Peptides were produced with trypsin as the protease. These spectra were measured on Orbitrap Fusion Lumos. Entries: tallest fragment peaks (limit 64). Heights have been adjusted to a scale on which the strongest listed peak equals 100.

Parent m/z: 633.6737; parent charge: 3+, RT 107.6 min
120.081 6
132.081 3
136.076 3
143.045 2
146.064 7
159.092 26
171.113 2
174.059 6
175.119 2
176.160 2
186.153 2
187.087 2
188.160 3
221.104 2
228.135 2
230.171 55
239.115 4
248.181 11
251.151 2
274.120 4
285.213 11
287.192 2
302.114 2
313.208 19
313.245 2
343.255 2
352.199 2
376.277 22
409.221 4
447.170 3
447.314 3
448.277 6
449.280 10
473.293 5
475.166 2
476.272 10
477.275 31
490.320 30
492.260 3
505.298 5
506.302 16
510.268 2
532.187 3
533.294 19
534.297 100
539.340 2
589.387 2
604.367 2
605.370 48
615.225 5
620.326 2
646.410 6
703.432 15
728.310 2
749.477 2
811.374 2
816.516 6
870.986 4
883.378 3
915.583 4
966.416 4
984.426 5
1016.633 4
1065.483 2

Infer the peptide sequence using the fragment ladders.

Given a precursor m/z of 633.6737 and a charge of 3+, the neutral mass equals 1897.999 Da.

Series: y; read from: C-terminus; start: water plus a proton (19.018):
y1 376.277: +357.259 = K(+229.16)
y2 490.320: +114.043 = N
y3 589.387: +99.067 = V
y4 646.410: +57.023 = G
y5 703.432: +57.022 = G
y6 816.516: +113.084 = L/I
y7 915.583: +99.067 = V
y8 1016.633: +101.050 = T
Whole peptide (MH+) minus the last y ion: 882.37 = a stretch of undetermined residues

Take a proton (1.007) as the start and read the b series from the N-terminus:
b1 174.059: +173.052 = M with the terminal +42.01
b3 475.166: +301.107 = a gap that could be D + W
b4 532.187: +57.021 = G
b(n) 883.378: +351.191 = a stretch of undetermined residues
b(n) 984.426: +101.048 = T

These steps get as far as [+42.0106]-M[301.107 Da]G[351.191 Da]TVLGGVNK[+229.1629], leaving the gaps open. L stands for leucine or isoleucine, which have the same mass.

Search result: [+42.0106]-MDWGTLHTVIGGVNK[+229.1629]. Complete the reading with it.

301.107 = DW (calculated 301.106)
351.191 = TLH (calculated 351.191)
Its calculated mass is 1897.992 Da, and the precursor gives 1897.999.

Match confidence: high, 99%
Peak assignments: {"y1": 376.277, "y2": 490.320, "y3": 589.387, "y4": 646.410, "y5": 703.432, "y6": 816.516, "y7": 915.583, "y8": 1016.633, "b1": 174.059, "b3": 475.166, "b4": 532.187, "b7": 883.378, "b8": 984.426, "y2-NH3": 473.293, "b5-H2O": 615.225, "b6-H2O": 728.310, "b8-H2O": 966.416, "b9-H2O": 1065.483, "a1": 146.064, "a3": 447.170, "int. IGG": 228.135, "int. TLH": 352.199, "int. GTLH": 409.221, "imm(W)": 159.092, "cleaved tag": 230.171}